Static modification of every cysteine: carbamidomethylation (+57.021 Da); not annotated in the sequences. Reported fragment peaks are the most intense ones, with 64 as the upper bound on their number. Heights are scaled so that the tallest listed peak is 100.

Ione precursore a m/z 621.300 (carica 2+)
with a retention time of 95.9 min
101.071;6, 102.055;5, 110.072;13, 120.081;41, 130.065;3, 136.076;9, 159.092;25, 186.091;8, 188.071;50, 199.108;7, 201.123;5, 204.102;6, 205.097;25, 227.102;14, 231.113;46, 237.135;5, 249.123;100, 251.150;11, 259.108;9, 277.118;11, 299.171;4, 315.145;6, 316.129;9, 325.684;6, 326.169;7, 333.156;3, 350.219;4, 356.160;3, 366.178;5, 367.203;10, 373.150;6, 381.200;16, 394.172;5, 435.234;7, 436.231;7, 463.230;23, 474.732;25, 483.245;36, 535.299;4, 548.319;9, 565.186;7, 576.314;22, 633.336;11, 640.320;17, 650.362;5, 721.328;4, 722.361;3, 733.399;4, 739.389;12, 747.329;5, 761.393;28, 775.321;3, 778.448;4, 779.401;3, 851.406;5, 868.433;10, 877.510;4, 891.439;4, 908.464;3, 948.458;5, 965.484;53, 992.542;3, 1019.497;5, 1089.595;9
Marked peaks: imm(Q) (101.071) | a1 (102.055) | imm(H) (110.072) | imm(F) (120.081) | imm(W) (159.092) | internal-PE-CO (199.108) | y1 (205.097) | internal-PE (227.102) | internal-VH (237.135) | a2 (249.123) | internal-HL (251.150) | b2-H2O (259.108) | b2 (277.118) | internal-LGQ (299.171) | y2-H2O (315.145) | y2-NH3 (316.129) | internal-PEV (326.169) | y2 (333.156) | internal-VHL (350.219) | b3-H2O (356.160) | internal-EVH (366.178) | y3-NH3 (373.150) | internal-HLGQ (436.231) | internal-PEVH (463.230) | y8-NH3^2 (474.732) | y8^2 (483.245) | internal-PEVHL (576.314) | internal-PEVHLG (633.336) | y5 (640.320) | b6-H2O (721.328) | y6-NH3 (722.361) | y6 (739.389) | y7-NH3 (851.406) | y7 (868.433) | b8-H2O (891.439) | y8-NH3 (948.458) | y8 (965.484) | b9-H2O (1019.497)
Peptide: EFPEVHLGQW
ID confidence: 0.99
Alternatives: nothing close
Modifications: none
Formula: C59H80N14O16
Monoisotopic mass: 1240.5877 Da
Bonds covered: 6 of 9
Source protein: Apolipoprotein M (APOM, O95445)
Species: Homo sapiens
Residues the ladder does not order: E1-F2, H6-G8

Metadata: The material is from Homo sapiens. The sample: extract: depleted plasma, basic reversed-phase peptide fraction; fraction: 1. Fragmentation type: HCD.